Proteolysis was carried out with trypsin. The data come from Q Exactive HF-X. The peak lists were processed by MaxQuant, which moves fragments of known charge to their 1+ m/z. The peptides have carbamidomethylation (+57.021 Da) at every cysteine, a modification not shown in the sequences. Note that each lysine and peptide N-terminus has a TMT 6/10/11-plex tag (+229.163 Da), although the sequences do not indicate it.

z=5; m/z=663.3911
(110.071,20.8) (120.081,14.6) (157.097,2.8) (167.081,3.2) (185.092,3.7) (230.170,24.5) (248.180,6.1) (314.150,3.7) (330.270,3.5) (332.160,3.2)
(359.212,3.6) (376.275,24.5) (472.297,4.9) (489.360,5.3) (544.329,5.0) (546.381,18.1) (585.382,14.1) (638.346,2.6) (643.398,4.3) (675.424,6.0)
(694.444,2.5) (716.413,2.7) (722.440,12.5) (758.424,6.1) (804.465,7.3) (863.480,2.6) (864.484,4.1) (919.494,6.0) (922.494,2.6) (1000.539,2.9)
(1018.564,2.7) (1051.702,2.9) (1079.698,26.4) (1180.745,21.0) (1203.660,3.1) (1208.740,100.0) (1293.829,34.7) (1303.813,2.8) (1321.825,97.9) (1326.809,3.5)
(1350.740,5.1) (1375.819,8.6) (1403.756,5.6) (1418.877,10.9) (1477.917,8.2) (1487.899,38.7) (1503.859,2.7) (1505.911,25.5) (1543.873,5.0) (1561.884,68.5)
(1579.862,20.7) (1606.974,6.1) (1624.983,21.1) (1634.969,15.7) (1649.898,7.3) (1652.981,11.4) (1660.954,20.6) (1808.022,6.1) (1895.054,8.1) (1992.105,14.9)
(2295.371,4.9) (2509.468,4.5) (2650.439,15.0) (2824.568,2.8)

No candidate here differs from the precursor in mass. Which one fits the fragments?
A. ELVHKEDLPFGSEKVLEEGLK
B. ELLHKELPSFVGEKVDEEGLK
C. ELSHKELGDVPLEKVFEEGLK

Choose B, ELLHKELPSFVGEKVDEEGLK.

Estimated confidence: 0.99
Matched peaks: 110.071 [immonium H], 120.081 [immonium F], 157.097 [internal-VG], 167.081 [internal-PS-H2O], 185.092 [internal-PS], 230.170 [cleaved tag], 314.150 [internal-PSF-H2O], 332.160 [internal-PSF], 359.212 [b1], 376.275 [y1], 472.297 [b2], 489.360 [y2], 544.329 [internal-GEK], 546.381 [y3], 585.382 [b3], 643.398 [internal-VGEK], 675.424 [y4], 694.444 [a4], 722.440 [b4], 804.465 [y5], 919.494 [y6], 1018.564 [y7], 1051.702 [a5], 1079.698 [b5], 1180.745 [a6], 1208.740 [b6], 1293.829 [a7], 1303.813 [b7-H2O], 1321.825 [b7], 1375.819 [y8], 1418.877 [b8], 1477.917 [a9], 1487.899 [b9-H2O], 1505.911 [b9], 1543.873 [y10-H2O], 1561.884 [y10], 1624.983 [a10], 1634.969 [b10-H2O], 1652.981 [b10], 1660.954 [y11], 1808.022 [y12], 1895.054 [y13], 1992.105 [y14], 2295.371 [b14], 2509.468 [b16], 2824.568 [b19]